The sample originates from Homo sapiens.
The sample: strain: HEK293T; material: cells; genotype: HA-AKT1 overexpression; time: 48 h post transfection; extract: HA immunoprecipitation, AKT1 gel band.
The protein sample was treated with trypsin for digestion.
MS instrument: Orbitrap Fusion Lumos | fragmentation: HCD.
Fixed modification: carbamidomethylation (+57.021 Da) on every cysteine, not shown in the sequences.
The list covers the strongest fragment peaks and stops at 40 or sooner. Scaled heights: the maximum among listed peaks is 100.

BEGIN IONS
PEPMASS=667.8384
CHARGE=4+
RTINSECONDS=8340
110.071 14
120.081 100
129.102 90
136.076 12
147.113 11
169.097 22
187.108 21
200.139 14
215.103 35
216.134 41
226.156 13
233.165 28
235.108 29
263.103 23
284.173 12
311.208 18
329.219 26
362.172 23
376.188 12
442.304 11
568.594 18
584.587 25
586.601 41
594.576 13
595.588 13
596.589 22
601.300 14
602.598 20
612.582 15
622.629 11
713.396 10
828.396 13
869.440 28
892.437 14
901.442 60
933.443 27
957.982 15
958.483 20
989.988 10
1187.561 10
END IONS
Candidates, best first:
  VDFLSKLPEM(ox)LKM(ox)FEDRLCHK: good
From protein: Glutathione S-transferase class-mu 26 kDa isozyme (P08515)
Location: 120-140
Taxon: Schistosoma japonicum
Precursor neutral mass: 2667.324 Da
Residues the ladder does not order: V1-D2, L4-K6, P8-D16, R17-C19
Peaks accounted for: {"immonium H": 110.071, "immonium F": 120.081, "y1-H2O": 129.102, "y1": 147.113, "a2": 187.108, "b2": 215.103, "y2": 284.173, "internal LSK-H2O": 311.208, "internal LSK": 329.219, "b3": 362.172, "internal DFL": 376.188, "internal LSKL": 442.304, "y14^3": 622.629, "y5": 713.396, "y14-CH4SO^2": 901.442, "y14^2": 933.443, "y15-CH4SO^2": 957.982, "y15-CH4SO^2 M+1": 958.483, "y15^2": 989.988, "y9-CH4SO": 1187.561}